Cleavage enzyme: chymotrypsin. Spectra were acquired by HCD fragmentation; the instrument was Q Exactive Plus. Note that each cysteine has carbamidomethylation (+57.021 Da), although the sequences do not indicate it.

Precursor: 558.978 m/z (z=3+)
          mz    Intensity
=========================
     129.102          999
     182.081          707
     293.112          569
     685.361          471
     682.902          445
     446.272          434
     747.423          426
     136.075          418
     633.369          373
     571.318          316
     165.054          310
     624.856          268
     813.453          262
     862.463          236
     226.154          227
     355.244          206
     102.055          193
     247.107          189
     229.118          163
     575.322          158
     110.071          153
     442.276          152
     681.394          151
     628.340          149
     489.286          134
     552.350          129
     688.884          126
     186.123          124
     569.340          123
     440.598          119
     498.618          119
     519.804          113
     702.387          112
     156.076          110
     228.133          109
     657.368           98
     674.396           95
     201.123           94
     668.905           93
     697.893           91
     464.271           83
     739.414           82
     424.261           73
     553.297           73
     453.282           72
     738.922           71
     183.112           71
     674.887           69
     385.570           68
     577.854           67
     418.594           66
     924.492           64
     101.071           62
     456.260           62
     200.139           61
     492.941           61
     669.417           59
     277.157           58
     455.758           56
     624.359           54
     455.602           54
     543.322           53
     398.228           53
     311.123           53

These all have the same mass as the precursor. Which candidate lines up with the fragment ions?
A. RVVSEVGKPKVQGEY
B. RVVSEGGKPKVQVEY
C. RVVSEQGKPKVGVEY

Answer: B (RVVSEGGKPKVQVEY). Matched b and y fragment ions: 7 for A, 15 for B and 8 for C.

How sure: near certain
Labelled peaks: 182.081 [y1], 311.123 [y2], 862.463 [y7], 355.244 [b3], 442.276 [b4], 571.318 [b5], 628.340 [b6], 685.361 [b7], 813.453 [b8], 455.758 [b9²⁺], 519.804 [b10²⁺], 569.340 [b11²⁺], 633.369 [b12²⁺], 682.902 [b13²⁺], 747.423 [b14²⁺], 293.112 [y2-H2O], 424.261 [b4-H2O], 277.157 [b5-H2O²⁺], 398.228 [b8-H2O²⁺], 624.359 [b12-H2O²⁺], 624.856 [b12-NH3²⁺], 543.322 [a5], 657.368 [a7], 553.297 [precursor-NH3³⁺], 186.123 [int(GK)], 200.139 [int(VQ-CO)], 201.123 [int(VE-CO)], 226.154 [int(KP)], 228.133 [int(VQ)], 229.118 [int(VE)], 453.282 [int(PKVQ)], 552.350 [int(PKVQV)], 681.394 [int(PKVQVE)], 101.071 [imm. Q], 102.055 [imm. E], 136.075 [imm. Y], 456.260 [b9²⁺ iso1]